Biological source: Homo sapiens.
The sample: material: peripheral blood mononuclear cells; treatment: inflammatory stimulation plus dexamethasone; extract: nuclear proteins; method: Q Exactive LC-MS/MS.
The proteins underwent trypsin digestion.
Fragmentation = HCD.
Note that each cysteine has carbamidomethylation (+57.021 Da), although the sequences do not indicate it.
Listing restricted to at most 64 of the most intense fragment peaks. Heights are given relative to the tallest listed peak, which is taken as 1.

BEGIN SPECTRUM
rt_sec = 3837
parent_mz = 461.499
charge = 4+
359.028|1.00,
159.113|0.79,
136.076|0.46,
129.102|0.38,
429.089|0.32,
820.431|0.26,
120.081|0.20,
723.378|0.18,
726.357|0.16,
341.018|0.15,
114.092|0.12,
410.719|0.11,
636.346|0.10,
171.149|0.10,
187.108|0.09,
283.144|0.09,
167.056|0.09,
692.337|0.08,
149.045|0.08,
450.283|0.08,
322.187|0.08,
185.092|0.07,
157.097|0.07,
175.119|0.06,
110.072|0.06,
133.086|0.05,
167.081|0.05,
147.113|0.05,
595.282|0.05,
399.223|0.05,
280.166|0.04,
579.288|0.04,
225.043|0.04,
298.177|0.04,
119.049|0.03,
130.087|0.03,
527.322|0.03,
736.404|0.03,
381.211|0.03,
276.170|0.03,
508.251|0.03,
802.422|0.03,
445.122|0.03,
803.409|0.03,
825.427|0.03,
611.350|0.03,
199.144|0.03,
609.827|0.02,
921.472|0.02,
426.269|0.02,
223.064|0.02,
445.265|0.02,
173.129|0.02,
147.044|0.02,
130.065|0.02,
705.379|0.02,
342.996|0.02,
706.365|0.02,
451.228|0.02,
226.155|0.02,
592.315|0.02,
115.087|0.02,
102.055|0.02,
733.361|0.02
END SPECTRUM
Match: SVYFKPSLTPSGEFRK [0.99]
Mods: none
Theoretical neutral mass: 1841.9676 Da
Matched peaks: {"102.055": "imm E", "120.081": "imm F", "129.102": "y1-H2O", "130.087": "y1-NH3", "136.076": "imm Y", "147.113": "y1", "159.113": "a2", "187.108": "b2", "280.166": "int(PSL-H2O)", "298.177": "int(PSL)", "399.223": "int(PSLT)", "410.719": "y7 2+", "426.269": "int(KPSL)", "450.283": "y3", "609.827": "y11 2+", "636.346": "y5", "723.378": "y6", "802.422": "y7-H2O", "803.409": "y7-NH3", "820.431": "y7", "921.472": "y8"}